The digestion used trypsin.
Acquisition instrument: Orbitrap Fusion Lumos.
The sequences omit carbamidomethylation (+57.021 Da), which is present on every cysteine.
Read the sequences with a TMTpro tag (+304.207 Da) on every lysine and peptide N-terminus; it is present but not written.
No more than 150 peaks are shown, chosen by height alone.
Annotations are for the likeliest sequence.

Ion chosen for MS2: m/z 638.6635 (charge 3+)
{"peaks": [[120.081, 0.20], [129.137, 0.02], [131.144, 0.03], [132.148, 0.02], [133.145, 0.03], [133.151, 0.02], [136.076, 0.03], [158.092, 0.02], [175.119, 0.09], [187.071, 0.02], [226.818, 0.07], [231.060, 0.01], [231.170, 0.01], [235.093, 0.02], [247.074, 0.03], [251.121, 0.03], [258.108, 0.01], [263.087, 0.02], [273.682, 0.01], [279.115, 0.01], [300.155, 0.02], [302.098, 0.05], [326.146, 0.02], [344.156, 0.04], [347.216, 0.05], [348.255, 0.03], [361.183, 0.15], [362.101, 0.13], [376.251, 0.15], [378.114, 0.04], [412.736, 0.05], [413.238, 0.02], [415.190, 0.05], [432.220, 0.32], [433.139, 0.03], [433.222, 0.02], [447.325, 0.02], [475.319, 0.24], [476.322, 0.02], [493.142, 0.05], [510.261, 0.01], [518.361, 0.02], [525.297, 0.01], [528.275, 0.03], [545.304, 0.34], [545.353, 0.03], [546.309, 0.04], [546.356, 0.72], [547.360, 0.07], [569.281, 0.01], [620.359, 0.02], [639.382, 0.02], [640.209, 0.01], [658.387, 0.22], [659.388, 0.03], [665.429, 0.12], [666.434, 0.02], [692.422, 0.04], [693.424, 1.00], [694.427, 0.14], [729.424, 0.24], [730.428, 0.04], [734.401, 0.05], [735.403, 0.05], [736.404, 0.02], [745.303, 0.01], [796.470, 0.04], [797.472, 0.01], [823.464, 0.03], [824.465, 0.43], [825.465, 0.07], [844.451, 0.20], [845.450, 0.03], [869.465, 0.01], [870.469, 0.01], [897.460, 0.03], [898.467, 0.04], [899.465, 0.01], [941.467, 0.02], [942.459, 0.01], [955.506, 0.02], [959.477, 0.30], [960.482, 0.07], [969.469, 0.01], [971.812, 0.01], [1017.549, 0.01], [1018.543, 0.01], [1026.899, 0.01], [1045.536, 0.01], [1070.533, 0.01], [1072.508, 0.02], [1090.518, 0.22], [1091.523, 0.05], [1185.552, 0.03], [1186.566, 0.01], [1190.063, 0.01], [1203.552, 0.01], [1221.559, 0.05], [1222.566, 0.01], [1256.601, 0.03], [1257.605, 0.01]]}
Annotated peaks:
175.119: y1 +R
361.183: y3 +GE
432.220: y4 +A
545.304: y5 +L
658.387: y6 +L
729.424: y7 +A
844.451: y8 +D
959.477: y9 +D
1090.518: y10 +M
1221.559: y11 +M
376.251: b1 +A
475.319: b2 +V
546.356: b3 +A
693.424: b4 +F
824.465: b5 +M
955.506: b6 +M
1070.533: b7 +D
1185.552: b8 +D
1256.601: b9 +A
158.092: y1-NH3
344.156: y3-NH3
415.190: y4-NH3
528.275: y5-NH3
941.467: y9-H2O
942.459: y9-NH3
1072.508: y10-H2O
1203.552: y11-H2O
348.255: a1
447.325: a2
518.361: a3
665.429: a4
796.470: a5
187.071: internal DA
231.060: internal DD
235.093: internal MM-CO
247.074: internal MD
251.121: internal FM-CO
258.108: internal AGE
263.087: internal MM
279.115: internal FM
300.155: internal DAL
302.098: internal DDA
362.101: internal MDD
378.114: internal MMD
413.238: internal DALL
433.139: internal MDDA
493.142: internal MMDD
120.081: Imm-F
129.137: reporter ion
131.144: reporter ion
132.148: reporter ion
133.145: reporter ion
133.151: reporter ion
433.222: y4 iso1
476.322: b2 iso1
546.309: y5 iso1
547.360: b3 iso1
659.388: y6 iso1
666.434: a4 iso1
694.427: b4 iso1
730.428: y7 iso1
797.472: a5 iso1
825.465: b5 iso1
845.450: y8 iso1
960.482: y9 iso1
1091.523: y10 iso1
1186.566: b8 iso1
1222.566: y11 iso1
1257.605: b9 iso1
Candidates:
1. AVAFMMDDALLAGER, 99%
Formula: C77[13C]7H137N19[15N]2O25S2; Calculated mass: 1912.9711 Da; Precursor error: -1.3 ppm; Bond coverage: 13 of 14; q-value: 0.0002; Order not fixed by the main ion series: G13-E14